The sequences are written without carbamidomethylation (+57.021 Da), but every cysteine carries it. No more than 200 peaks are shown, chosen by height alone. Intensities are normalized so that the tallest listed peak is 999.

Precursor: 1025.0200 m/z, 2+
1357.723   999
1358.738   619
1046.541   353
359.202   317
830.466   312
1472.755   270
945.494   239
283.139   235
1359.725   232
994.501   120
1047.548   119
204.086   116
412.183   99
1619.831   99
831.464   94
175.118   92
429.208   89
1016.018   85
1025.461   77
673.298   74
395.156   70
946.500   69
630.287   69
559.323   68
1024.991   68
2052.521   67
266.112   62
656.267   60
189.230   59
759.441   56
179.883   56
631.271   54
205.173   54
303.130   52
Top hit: (carb)-QKEFDPTITDASLSLPSR picked at isotope +1
ID confidence: highly likely
Lower-ranked matches: nothing close
Elemental formula: C88H142N24O32; Backbone bonds with an ion: 10 of 17; Precursor neutral mass: 2048.025 Da (M+1 peak)
Interpreted peaks: y1 = 175.118 | y3 = 359.202 | y5 = 559.323 | y7 = 759.441 | y8 = 830.466 | y9 = 945.494 | y10 = 1046.541 | y13 = 1357.723 | y14 = 1472.755 | y15 = 1619.831 | b3 = 429.208 | b2-17 = 283.139 | b3-17 = 412.183 | b5-18 = 673.298 | y8+i = 831.464 | y9+i = 946.500 | y10+i = 1047.548 | y13+i = 1358.738

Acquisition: The sample material stems from Homo sapiens. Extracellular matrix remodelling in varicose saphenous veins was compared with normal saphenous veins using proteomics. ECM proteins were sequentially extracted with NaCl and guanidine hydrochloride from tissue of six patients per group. The sample: material: saphenous vein tissue; clinical group: normal saphenous vein; extract: 0.5 M NaCl extract. Protease for the digest: trypsin. Dissociation method: HCD.